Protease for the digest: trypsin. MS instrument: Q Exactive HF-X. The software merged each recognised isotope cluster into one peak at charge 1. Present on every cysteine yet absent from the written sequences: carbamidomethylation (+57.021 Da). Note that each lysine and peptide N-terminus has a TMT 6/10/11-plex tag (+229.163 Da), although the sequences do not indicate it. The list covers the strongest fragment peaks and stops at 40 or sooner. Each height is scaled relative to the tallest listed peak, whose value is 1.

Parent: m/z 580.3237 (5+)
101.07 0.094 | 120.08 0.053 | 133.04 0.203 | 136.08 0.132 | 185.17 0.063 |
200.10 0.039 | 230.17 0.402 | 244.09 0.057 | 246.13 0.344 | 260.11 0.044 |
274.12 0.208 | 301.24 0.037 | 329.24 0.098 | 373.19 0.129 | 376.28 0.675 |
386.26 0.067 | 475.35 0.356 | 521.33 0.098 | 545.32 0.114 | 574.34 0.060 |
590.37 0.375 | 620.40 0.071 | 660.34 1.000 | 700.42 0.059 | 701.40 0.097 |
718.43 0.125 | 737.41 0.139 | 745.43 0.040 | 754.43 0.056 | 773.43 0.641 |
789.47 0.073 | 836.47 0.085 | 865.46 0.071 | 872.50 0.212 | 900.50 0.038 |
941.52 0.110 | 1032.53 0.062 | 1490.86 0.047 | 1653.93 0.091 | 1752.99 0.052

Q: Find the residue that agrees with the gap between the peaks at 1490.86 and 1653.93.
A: The match is tyrosine (Y): gap 163.07, residue mass 163.06.

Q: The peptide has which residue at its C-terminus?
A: K = lysine.

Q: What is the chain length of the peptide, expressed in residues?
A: Its length is 19 residues.

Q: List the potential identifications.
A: VTDDLVCLVYKTDQAQDVK
Conf.: almost certain, 99%

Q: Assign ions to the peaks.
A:
  101.07 imm Q
  133.04 imm C(cam)
  136.08 imm Y
  200.10 QA internal
  230.17 cleaved tag
  244.09 DQ internal
  246.13 CL-28 internal
  260.11 VC internal
  274.12 CL internal
  301.24 a1
  329.24 b1
  373.19 LVC internal
  376.28 y1
  475.35 y2
  521.33 YK internal
  545.32 b3
  574.34 KTD internal
  590.37 y3
  620.40 VYK internal
  660.34 b4
  700.42 y4-18
  701.40 y4-17
  718.43 y4
  737.41 YKTD internal
  745.43 a5
  773.43 b5
  789.47 y5
  872.50 b6
  900.50 y6-17
  1032.53 b7
  1490.86 y9
  1653.93 y10
  1752.99 y11